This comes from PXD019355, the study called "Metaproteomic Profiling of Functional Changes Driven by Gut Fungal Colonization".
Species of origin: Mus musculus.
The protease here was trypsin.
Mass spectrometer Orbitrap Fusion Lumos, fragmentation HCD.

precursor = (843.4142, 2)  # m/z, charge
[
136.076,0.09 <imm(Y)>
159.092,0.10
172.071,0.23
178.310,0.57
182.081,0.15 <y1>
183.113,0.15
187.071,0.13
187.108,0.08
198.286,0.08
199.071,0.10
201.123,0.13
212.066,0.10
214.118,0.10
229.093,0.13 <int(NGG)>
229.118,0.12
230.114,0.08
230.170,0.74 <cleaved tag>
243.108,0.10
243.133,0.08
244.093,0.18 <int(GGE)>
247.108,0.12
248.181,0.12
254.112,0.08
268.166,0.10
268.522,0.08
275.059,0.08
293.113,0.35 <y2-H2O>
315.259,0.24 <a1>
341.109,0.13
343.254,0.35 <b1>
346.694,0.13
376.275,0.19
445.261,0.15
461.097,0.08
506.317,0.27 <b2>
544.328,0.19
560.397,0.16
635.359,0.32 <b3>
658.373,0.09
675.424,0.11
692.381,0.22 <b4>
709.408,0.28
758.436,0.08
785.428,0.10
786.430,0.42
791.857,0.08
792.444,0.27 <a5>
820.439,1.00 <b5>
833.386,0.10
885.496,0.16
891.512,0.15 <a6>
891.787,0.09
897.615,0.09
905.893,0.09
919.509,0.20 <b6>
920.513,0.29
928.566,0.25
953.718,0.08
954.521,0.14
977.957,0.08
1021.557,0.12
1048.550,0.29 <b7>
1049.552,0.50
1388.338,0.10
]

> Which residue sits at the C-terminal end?
Y = tyrosine.

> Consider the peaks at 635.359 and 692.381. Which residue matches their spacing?
The distance between the peaks is 57.022, which fits the residue mass of glycine (G), 57.021.

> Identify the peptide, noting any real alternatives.
(+229.16)-IYEGQVEVNGGEY
Estimated confidence: near certain

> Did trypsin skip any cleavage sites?
No, none.

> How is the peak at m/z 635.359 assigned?
Ion b3 is the peak at m/z 635.359: the first 3 residues (IYE), charge 1+.

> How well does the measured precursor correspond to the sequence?
A theoretical m/z of 843.4146 puts the error at -0.5 ppm.